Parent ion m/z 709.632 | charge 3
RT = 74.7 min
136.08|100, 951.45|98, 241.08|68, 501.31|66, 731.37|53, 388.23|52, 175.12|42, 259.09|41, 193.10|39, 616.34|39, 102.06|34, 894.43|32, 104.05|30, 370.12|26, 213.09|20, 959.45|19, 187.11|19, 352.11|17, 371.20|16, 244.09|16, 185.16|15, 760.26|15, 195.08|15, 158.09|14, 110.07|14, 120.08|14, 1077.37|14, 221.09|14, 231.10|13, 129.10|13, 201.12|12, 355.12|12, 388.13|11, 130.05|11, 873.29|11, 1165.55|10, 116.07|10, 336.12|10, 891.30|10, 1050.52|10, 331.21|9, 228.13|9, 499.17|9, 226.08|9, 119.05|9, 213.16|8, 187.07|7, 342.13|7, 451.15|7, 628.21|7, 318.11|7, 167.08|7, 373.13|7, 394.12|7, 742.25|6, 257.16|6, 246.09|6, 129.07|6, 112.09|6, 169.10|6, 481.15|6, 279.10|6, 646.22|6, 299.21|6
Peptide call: EEEEENMADVGYDDIGGVR
Probability: 99%
Modifications: none; Theoretical neutral mass: 2125.8746 Da; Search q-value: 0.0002; Source protein: vesicle-fusing ATPase (Bm1994, A0A0J9XXY9); Precursor neutral mass: 2125.874 Da; Residues the ladder does not order: G17-V18
Marked peaks:
| m/z | ion |
|---|---|
| 175.12 | y1 |
| 331.21 | y3 |
| 388.23 | y4 |
| 501.31 | y5 |
| 616.34 | y6 |
| 731.37 | y7 |
| 894.43 | y8 |
| 951.45 | y9 |
| 1050.52 | y10 |
| 1165.55 | y11 |
| 259.09 | b2 |
| 388.13 | b3 |
| 646.22 | b5 |
| 760.26 | b6 |
| 891.30 | b7 |
| 1077.37 | b9 |
| 158.09 | y1-17 |
| 257.16 | y2-17 |
| 371.20 | y4-17 |
| 241.08 | b2-18 |
| 370.12 | b3-18 |
| 499.17 | b4-18 |
| 628.21 | b5-18 |
| 742.25 | b6-18 |
| 873.29 | b7-18 |
| 102.06 | a1 |
| 231.10 | a2 |
| 187.07 | internal-AD |
| 193.10 | internal-GY-28 |
| 221.09 | internal-GY |
| 226.08 | internal-EN-18 |
| 228.13 | internal-IGG |
| 244.09 | internal-EN |
| 246.09 | internal-NM |
| 279.10 | internal-YD |
| 318.11 | internal-MAD |
| 336.12 | internal-GYD |
| 355.12 | internal-EEN-18 |
| 373.13 | internal-EEN |
| 394.12 | internal-YDD |
| 451.15 | internal-GYDD |
| 104.05 | immonium M |
| 112.09 | immonium R-17 |
| 136.08 | immonium Y |

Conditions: Species of origin: Brugia malayi. Recorded for this sample: material: microfilariae; time: microfilariae; treatment: PNGase F deglycosylation in 18O water; extract: total tryptic peptides (no enrichment). Proteins were subjected to digestion with trypsin. The mass spectrometer used was Q Exactive, with HCD as the fragmentation method.